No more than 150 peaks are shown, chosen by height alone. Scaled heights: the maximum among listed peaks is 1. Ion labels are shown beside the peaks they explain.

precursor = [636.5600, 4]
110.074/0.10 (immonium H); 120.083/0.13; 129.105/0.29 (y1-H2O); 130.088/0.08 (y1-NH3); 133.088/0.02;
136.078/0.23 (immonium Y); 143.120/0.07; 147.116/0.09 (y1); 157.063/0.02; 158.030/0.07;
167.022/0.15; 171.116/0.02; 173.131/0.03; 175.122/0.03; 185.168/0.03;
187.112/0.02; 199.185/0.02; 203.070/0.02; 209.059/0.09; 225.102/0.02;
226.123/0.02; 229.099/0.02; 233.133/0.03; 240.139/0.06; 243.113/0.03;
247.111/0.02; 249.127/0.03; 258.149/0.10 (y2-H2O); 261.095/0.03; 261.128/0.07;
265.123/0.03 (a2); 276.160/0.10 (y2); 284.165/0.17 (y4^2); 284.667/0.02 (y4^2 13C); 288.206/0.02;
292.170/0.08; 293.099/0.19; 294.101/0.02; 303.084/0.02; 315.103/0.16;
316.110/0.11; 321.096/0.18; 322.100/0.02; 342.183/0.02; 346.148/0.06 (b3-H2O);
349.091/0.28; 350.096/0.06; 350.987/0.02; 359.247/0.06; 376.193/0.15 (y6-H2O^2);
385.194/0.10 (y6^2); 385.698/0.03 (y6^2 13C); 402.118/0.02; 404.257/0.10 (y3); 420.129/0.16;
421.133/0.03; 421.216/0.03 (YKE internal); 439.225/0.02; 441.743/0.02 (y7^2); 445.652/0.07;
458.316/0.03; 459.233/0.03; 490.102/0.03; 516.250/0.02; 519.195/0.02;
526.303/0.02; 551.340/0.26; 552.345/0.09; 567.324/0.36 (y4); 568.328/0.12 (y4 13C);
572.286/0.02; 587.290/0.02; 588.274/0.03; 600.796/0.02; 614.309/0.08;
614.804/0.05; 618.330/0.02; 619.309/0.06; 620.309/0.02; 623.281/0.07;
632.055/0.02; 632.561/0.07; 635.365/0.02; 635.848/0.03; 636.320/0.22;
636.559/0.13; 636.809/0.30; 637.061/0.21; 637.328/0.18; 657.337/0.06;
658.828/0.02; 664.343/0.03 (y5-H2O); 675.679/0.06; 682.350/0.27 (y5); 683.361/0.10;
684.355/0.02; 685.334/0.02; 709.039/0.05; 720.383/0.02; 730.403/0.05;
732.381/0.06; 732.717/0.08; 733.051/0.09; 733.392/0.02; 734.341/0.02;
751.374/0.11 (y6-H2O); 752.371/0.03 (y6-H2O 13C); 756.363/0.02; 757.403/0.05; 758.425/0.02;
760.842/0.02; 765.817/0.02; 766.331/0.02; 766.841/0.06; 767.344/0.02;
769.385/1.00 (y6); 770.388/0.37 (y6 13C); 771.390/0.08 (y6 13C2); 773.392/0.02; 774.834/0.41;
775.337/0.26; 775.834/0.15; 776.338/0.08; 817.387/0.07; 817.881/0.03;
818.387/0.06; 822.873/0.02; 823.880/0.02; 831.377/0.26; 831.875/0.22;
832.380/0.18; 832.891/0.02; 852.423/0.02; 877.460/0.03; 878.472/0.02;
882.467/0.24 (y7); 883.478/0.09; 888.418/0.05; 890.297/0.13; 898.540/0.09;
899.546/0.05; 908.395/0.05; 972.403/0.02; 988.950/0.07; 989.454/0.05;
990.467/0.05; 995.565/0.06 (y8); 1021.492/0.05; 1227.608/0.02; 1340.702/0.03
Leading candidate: EYAVSSHHHVIC(+57.02)QLLSDYKEK, high
Formula: C112H171N31O35S | Monoisotopic mass: 2542.2275 Da | Precursor mass error: -6.5 ppm | Cleavages seen: 8 of 20 | Order taken from the database: E1-Q13

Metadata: The biological source of the sample is Homo sapiens. The digest was prepared with trypsin. Peptide fragmentation: HCD.